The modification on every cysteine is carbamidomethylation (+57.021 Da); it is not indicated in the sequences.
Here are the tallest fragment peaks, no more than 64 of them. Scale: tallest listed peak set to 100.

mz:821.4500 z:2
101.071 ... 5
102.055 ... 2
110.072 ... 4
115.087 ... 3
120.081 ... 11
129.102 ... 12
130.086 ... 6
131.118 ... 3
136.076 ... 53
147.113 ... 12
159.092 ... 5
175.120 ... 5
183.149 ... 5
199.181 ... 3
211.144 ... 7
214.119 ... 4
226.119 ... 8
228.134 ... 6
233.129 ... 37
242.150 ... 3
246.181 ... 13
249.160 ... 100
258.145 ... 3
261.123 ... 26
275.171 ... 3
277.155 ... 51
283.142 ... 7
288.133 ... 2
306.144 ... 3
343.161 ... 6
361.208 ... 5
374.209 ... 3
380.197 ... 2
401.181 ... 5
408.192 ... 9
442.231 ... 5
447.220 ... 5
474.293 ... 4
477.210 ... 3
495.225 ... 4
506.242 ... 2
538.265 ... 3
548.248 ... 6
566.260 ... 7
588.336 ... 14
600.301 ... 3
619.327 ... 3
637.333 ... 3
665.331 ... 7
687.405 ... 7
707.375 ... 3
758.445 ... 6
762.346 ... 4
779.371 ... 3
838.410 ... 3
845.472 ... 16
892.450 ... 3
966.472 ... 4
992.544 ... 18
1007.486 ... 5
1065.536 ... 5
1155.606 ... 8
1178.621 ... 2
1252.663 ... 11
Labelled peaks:
y1: 147.113
y2: 246.181
y3: 361.208
y4: 474.293
y5: 588.336
y6: 687.405
y7: 758.445
y8: 845.472
y9: 992.544
y10: 1155.606
y11: 1252.663
b2: 277.155
y1-18: 129.102
y1-17: 130.086
a2: 249.160
internal LP-28: 183.149
internal LP: 211.144
internal VN: 214.119
internal NL: 228.134
internal PY-28: 233.129
internal SAV: 258.145
internal PY: 261.123
internal FSA-18: 288.133
internal FSA: 306.144
internal NLD: 343.161
internal LPY: 374.209
internal PYF: 408.192
internal VNLD: 442.231
internal PYFS: 495.225
internal PYFSA: 566.260
internal PYFSAV: 665.331
F immonium: 120.081
Y immonium: 136.076
Candidate: YILPYFSAVNLDVK
Est. probability: 0.99
Alternative assignments: none found
Theoretical neutral mass: 1640.8814 Da
Cleavages seen: 12 of 13
Measured neutral mass: 1640.885 Da

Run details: The sample is from Homo sapiens. Experimental condition: material: ejaculated spermatozoa. Frag. method: HCD.